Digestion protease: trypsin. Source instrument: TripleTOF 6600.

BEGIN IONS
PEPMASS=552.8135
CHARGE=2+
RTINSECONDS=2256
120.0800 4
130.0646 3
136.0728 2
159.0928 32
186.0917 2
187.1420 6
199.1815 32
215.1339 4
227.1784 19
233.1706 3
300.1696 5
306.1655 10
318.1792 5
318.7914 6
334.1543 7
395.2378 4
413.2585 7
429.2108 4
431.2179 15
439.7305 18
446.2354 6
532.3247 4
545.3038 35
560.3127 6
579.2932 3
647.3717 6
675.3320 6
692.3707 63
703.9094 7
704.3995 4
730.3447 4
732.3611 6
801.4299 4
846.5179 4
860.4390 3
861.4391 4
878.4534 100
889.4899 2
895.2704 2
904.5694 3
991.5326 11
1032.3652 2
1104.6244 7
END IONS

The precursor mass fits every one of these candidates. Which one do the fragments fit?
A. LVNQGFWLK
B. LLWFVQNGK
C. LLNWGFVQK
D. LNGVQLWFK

The answer is B, LLWFVQNGK.

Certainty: very high, 99%
Labelled peaks:
y3	318.1792
y4	446.2354
y5	545.3038
y6	692.3707
y7	878.4534
y7++	439.7305
y8	991.5326
b2	227.1784
b3	413.2585
b4	560.3127
y4-NH3	429.2108
y7-NH3	861.4391
y7-NH3++	431.2179
b3-H2O	395.2378
a2	199.1815
a4	532.3247
precursor	1104.6244
int. LW	300.1696
int. WF	334.1543
imm(F)	120.0800
imm(W)	159.0928